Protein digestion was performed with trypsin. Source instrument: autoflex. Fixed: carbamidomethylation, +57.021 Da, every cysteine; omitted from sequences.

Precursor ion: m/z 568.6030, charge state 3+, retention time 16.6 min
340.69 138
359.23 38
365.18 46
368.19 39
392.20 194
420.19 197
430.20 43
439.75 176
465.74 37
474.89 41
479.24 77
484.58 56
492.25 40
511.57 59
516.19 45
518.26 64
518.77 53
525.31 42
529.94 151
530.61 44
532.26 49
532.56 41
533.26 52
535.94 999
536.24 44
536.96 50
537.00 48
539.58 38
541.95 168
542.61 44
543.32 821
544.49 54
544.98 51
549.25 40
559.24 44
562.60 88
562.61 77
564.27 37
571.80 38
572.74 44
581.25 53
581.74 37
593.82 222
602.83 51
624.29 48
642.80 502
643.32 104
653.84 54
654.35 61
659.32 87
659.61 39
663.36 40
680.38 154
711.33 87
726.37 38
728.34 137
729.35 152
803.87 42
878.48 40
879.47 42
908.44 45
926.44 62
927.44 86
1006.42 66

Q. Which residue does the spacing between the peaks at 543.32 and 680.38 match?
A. The gap equals 137.06 and corresponds to histidine (H), which has a residue mass of 137.06.

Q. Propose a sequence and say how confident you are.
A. PGQHPAAS[Phospho]PTHPSAIR (99%)

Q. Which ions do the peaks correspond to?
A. 359.23: y3, 543.32: y5, 680.38: y6, 340.69: y6++, 878.48: y8, 439.75: y8++, 642.80: y12++, 711.33: y13++, 803.87: y15++, 420.19: b4, 659.32: b7, 581.25: b11++, 525.31: y5-H2O, 663.36: y6-NH3, 593.82: y12-H3PO4++, 726.37: y14-H3PO4++, 728.34: b8-H3PO4, 926.44: b10-H3PO4, 1006.42: b10-H2O, 532.26: b11-H3PO4++, 624.29: b13-H3PO4++, 392.20: a4, 535.94: prec-H3PO4+++, 562.60: prec-H2O+++, 879.47: y8 13C

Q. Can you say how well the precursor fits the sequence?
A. Since the calculated m/z is 568.6053, the error works out to -4.0 ppm.

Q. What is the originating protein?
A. Kinesin-1 heavy chain (KIF5B, P33176), residues 926 to 941.

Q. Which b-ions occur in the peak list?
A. b4, b7 and b11.

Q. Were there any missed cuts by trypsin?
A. It has none.